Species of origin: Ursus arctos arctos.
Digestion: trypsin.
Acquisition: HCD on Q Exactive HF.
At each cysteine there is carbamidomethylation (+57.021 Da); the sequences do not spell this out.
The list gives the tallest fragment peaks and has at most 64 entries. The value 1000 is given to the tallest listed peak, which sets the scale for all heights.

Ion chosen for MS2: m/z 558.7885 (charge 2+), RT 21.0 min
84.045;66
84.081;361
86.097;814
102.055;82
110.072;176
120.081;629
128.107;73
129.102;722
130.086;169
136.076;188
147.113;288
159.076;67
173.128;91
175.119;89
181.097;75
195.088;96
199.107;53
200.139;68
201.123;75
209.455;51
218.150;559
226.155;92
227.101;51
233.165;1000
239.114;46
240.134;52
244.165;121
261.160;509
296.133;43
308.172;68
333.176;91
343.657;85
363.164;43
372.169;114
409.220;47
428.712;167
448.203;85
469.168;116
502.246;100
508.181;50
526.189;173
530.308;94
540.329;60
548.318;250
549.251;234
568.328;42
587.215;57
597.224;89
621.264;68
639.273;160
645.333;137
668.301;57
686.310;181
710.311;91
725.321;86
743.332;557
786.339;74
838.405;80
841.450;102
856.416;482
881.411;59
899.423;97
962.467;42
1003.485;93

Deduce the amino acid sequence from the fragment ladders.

Charge 2+ and m/z 558.7885 put the neutral mass of the precursor at 1115.562 Da.

y ladder as read from the C-terminus, with water plus a proton (19.018) as the base:
y1 147.113: +128.095 = K
y2 218.150: +71.037 = A
y3 333.176: +115.026 = D
y4 448.203: +115.027 = D
y5 549.251: +101.048 = T
y6 686.310: +137.059 = H
y7 743.332: +57.022 = G
y8 856.416: +113.084 = L/I
y9 1003.485: +147.069 = F
Final y -> MH+: 113.08 = L/I

From the N-terminus, the b series, with one proton (1.007) as its origin:
b2 261.160: +260.153 = a gap consistent with F + L/I
b 568.328: +307.168 = residues not identified by this step
b 899.423: +331.095 = residues not identified by this step
Taking water and the last b ion from MH+ leaves 199.14 = a gap consistent with A + K

Assigned peptide LFLGHTDDAK, theoretical mass 1115.561 Da. These steps cannot tell L from I.

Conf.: 99%
Fragment matches:
233.165: a2
86.097: imm(L/I)
129.102: y1-H2O
120.081: imm(F)
218.150: y2
743.332: y7
261.160: b2
856.416: y8
84.081: imm(K-NH3)
147.113: y1
549.251: y5
686.310: y6
110.072: imm(H)
130.086: y1-NH3
428.712: y8++
469.168: internal HTDD
372.169: y7++
502.246: y9++
899.423: b8
195.088: internal GH
1003.485: y9
333.176: y3
725.321: y7-H2O
343.657: y6++
448.203: y4
838.405: y8-H2O
201.123: y2-NH3
200.139: y2-H2O
308.172: internal LGH
540.329: a5
881.411: b8-H2O
668.301: y6-H2O
409.220: internal LGHT
239.114: internal HT
296.133: internal GHT
363.164: y7-H2O++
568.328: b5